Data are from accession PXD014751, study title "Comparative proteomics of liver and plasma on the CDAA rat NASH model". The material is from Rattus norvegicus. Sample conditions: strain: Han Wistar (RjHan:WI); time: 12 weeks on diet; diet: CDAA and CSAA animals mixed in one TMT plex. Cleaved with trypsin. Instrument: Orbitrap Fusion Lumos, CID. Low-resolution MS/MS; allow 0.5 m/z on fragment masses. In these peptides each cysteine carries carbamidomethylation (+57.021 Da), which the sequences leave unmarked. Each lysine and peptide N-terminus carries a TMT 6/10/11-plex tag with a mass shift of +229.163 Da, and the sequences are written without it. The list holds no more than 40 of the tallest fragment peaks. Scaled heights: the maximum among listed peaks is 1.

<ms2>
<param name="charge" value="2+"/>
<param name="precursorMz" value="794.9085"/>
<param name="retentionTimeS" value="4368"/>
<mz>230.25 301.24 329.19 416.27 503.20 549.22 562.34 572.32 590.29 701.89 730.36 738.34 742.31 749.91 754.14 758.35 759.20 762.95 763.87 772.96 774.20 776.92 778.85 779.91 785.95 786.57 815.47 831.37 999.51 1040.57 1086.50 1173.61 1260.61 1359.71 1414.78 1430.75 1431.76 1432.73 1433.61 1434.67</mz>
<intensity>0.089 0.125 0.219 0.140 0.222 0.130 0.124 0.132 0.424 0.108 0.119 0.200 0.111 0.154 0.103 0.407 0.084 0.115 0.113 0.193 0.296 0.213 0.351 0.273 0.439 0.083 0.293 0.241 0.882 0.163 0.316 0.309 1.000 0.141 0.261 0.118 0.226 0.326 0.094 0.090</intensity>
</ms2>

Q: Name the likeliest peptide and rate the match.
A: VSSSPAGPQGTSER - 99%

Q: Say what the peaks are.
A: 301.24 is a1+, 329.19 is b1+, 416.27 is b2+, 503.20 is b3+, 549.22 is y5+, 562.34 is a4+, 572.32 is b4-H2O+, 590.29 is b4+, 730.36 is a6+, 758.35 is b6+, 759.20 is b6+ 13C, 785.95 is precursor-H2O++, 815.47 is b7+, 831.37 is y8+, 999.51 is y10+, 1040.57 is b9+, 1086.50 is y11+, 1173.61 is y12+, 1260.61 is y13+, 1414.78 is b13+

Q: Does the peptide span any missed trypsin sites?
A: Missed cleavages: none.